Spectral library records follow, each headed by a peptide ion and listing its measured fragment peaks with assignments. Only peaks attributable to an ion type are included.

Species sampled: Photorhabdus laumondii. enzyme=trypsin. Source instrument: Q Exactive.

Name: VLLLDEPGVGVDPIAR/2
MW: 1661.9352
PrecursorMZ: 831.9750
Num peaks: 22
175.119 11 y1
185.165 23 a2
199.181 10 internal-LL-CO
213.160 60 b2
227.175 11 internal-LL
229.118 6 internal-LD
245.077 6 internal-DE
326.244 36 b3
342.202 13 internal-LLD
358.161 8 internal-LDE
456.293 66 y4
471.245 7 internal-LLDE
490.780 11 y10²⁺
525.270 5 internal-PGVGVD
571.318 10 y5
727.410 25 y7
883.502 9 y9
980.553 100 y10
1109.595 16 y11
1224.623 30 y12
1337.707 15 y13
1450.796 5 y14
Confidence: 99%

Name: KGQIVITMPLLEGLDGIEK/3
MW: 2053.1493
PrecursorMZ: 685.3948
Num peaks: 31
147.113 10 y1
171.113 6 internal-GL
183.150 32 internal-PL-CO
211.144 27 internal-PL
215.139 8 internal-IT
243.134 11 internal-LE
258.145 14 y2-H2O
276.156 14 y2
286.140 9 internal-GLD
324.229 8 internal-PLL
361.732 10 b7-H2O²⁺
370.738 10 b7²⁺
446.261 28 y4
453.271 8 internal-PLLE
484.785 9 b9²⁺
526.336 17 b5
561.289 19 y5
592.333 22 y11²⁺
639.421 18 b6
674.372 10 y6
722.457 25 b7-H2O
731.394 73 y7
740.469 40 b7
842.424 16 y8-H2O
853.498 12 b8-H2O
860.437 67 y8
871.508 100 b8
973.521 54 y9
1081.646 44 b10
1086.606 14 y10
1183.659 29 y11
Confidence: 90%

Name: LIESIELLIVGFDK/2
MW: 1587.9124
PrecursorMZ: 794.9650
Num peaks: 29
120.081 12 imm F
129.103 6 y1-H2O
147.113 8 y1
199.181 100 a2
201.124 6 internal-SI
215.139 8 internal-IE-CO
227.176 52 b2
243.134 15 internal-IE
262.140 9 y2
312.156 14 internal-IES-H2O
330.167 7 internal-IES
356.219 19 b3
409.209 7 y3
425.240 19 b4-H2O
443.251 14 b4
466.230 34 y4
538.325 9 b5-H2O
556.340 6 b5
565.299 31 y5
667.367 7 b6-H2O
678.383 26 y6
685.378 9 b6
791.469 21 y7
798.464 6 b7
904.554 17 y8
1033.594 34 y9
1146.685 8 y10
1233.711 20 y11
1362.758 29 y12
Confidence: 99%